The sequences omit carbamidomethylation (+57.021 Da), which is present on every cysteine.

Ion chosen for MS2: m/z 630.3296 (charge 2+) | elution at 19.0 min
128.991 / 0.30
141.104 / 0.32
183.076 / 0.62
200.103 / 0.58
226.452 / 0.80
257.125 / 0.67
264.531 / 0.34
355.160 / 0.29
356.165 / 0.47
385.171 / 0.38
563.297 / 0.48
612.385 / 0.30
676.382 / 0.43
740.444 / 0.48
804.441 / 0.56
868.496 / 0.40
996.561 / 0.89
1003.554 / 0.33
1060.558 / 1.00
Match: AQGAQQIQLM[Oxidation]R
Confidence in the match: very strong, 99%
PTMs: oxidation on M10 | Formula: C51H90N18O17S | Mass error: -0.4 ppm | Matched intensity: 67% | Backbone bonds with an ion: 5 of 10 | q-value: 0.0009 | Observed mass: 1258.645 Da
Fragment annotation: 183.076: b2-NH3; 200.103: b2; 257.125: b3; 563.297: y4; 612.385: y5-CH4SO; 676.382: y5; 740.444: y6-CH4SO; 804.441: y6; 868.496: y7-CH4SO; 996.561: y9-CH4SO; 1060.558: y9

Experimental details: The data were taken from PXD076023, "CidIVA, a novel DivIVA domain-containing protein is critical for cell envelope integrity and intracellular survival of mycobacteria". Experimental condition: organism: Mycobacterium smegmatis; material: cell lysate immunoprecipitate; treatment: anti-FLAG pull-down; time: 12 h growth. Protease for the digest: trypsin. Setup: orbitrap, HCD.